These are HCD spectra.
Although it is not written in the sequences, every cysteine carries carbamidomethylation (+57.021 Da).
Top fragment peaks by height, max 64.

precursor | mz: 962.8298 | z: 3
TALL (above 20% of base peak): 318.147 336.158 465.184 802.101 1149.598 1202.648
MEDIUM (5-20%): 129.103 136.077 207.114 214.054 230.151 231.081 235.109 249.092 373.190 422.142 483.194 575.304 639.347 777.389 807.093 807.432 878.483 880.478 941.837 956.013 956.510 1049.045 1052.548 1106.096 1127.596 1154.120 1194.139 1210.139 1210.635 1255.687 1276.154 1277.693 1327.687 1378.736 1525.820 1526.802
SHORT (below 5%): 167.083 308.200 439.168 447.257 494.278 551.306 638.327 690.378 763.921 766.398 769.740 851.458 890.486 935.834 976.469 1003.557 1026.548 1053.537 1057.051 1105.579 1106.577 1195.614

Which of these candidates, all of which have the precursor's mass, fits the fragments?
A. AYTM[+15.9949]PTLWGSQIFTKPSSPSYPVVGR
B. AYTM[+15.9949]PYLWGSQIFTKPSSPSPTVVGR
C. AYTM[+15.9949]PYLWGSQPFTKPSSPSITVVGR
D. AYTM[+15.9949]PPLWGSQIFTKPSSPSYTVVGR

D, which is AYTM[+15.9949]PPLWGSQIFTKPSSPSYTVVGR.

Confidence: almost certain
Peaks accounted for: 136.077 [Imm-Y], 207.114 [a2], 230.151 [internal TK], 231.081 [internal TM[+15.9949]-H2O], 235.109 [b2], 249.092 [internal TM[+15.9949]], 308.200 [internal PPL], 318.147 [b3-H2O], 336.158 [b3], 465.184 [b4-H2O], 483.194 [b4], 494.278 [internal PPLW], 575.304 [y11++], 639.347 [y12++], 878.483 [y8], 956.013 [y18++], 956.510 [y18++ M+1], 976.469 [b8], 1049.045 [y19++], 1052.548 [y10], 1053.537 [b19++], 1105.579 [y20++], 1149.598 [y11], 1154.120 [y21++], 1194.139 [y22-NH3++], 1202.648 [y22++], 1276.154 [y23++], 1277.693 [y12], 1378.736 [y13], 1525.820 [y14]